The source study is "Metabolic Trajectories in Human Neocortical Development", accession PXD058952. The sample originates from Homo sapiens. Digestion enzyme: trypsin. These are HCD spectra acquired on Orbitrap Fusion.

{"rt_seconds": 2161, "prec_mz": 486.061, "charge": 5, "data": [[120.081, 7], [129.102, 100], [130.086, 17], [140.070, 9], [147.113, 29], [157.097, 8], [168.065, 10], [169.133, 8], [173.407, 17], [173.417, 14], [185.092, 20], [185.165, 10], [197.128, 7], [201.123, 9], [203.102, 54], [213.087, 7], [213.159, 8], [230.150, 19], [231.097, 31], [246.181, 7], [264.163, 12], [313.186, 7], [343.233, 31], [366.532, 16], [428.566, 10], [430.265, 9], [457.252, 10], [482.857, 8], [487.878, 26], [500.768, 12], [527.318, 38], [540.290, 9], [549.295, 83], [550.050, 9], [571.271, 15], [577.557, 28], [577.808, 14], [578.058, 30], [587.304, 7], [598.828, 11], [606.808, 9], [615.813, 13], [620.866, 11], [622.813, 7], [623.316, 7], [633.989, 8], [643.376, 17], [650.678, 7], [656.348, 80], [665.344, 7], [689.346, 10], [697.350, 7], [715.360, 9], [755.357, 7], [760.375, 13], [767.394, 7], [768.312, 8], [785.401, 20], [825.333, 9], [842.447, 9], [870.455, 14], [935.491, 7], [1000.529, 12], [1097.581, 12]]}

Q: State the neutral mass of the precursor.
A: Neutral mass: 2425.269 Da; formula: (m/z − 1.00728) × 5.

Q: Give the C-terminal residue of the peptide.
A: It is lysine (K).

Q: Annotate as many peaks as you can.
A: y1 +K (147.11); y2 +V (246.18); y3 +P (343.23); y4 +S (430.27); y5 +P (527.32); y5 2+ (264.16); y7 +EE (785.40); y8 2+ +K (457.25); y9 +S (1000.53); y9 2+ (500.77); y10 +P (1097.58); y10 2+ (549.30); y10 3+ (366.53); y11 2+ +V (598.83); y15 2+ (842.45); y17 2+ +SV (935.49); y18 3+ +P (656.35); b2 +TE (231.10); b11 2+ (615.81); b12 2+ +V (665.34); b17 3+ (633.99); y1-H2O (129.10); y1-NH3 (130.09); y7-H2O (767.39); y10-H2O 2+ (540.29); b2-H2O (213.09); b11-H2O 2+ (606.81); a2 (203.10); PS-CO internal (157.10); VP-CO internal (169.13); PS internal (185.09); VP internal (197.13); VT internal (201.12); TK internal (230.15); KPS internal (313.19); PSKEE internal (571.27)

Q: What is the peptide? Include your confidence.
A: TETKPSVTEKEVPSKEEPSPVK (99%)

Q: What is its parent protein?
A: Microtubule-associated protein 1B (MAP1B, P46821), residues 596 to 617.

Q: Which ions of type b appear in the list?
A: b2, b11, b12 and b17.

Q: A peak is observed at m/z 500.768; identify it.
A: m/z 500.768: y9 2+, the last 9 residues (SKEEPSPVK), charge 2+.

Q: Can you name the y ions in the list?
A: y1, y2, y3, y4, y5, y7, y8, y9, y10, y11, y15, y17 and y18.